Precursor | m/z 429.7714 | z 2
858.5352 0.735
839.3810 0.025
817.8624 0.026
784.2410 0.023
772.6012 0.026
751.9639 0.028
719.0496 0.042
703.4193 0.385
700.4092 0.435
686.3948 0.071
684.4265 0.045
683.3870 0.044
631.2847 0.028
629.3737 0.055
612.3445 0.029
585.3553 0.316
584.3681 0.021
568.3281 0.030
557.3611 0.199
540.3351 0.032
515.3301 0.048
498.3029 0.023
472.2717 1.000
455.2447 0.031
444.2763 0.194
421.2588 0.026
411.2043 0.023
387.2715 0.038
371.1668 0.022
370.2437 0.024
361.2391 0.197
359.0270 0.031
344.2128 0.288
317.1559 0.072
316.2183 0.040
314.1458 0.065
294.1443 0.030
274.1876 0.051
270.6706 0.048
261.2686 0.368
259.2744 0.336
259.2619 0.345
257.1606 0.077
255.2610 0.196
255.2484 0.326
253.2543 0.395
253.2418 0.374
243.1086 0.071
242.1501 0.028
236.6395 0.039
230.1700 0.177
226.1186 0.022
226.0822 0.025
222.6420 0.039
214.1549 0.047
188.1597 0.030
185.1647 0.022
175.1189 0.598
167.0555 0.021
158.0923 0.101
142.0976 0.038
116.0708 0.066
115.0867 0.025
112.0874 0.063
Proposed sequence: [+229.1629]-GGGAIVR 0.95
PTMs: a TMT 6/10/11-plex tag on the N-terminus
Calculated monoisotopic mass: 857.5286 Da
Precursor error: -0.4 ppm
Bond coverage: 4 of 6
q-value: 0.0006
From protein: DUF7745 domain-containing protein (KIW84_023704, A0A9D4YDM7)
Protein positions: 206-212
Observed mass: 857.528 Da
Residues whose order the peaks leave open: G1-G2, G3-A4
Matched peaks:
m/z 112.0874: imm R-17
m/z 158.0923: y1-17
m/z 175.1189: y1
m/z 230.1700: intact tag
m/z 242.1501: int GAI
m/z 257.1606: y2-17
m/z 274.1876: y2
m/z 316.2183: a2
m/z 344.2128: b2
m/z 370.2437: y3-17
m/z 387.2715: y3
m/z 421.2588: parent-17^2
m/z 444.2763: a4
m/z 472.2717: b4
m/z 498.3029: y5-17
m/z 515.3301: y5
m/z 557.3611: a5
m/z 585.3553: b5
m/z 684.4265: b6
m/z 858.5352: parent

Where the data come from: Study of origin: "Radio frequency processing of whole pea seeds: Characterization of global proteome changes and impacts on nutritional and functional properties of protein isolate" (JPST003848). Taxonomy: Lathyrus oleraceus subsp. oleraceus. Recorded for this sample: material: seed protein isolate. Protease for the digest: trypsin. Note that the instrument was Q Exactive.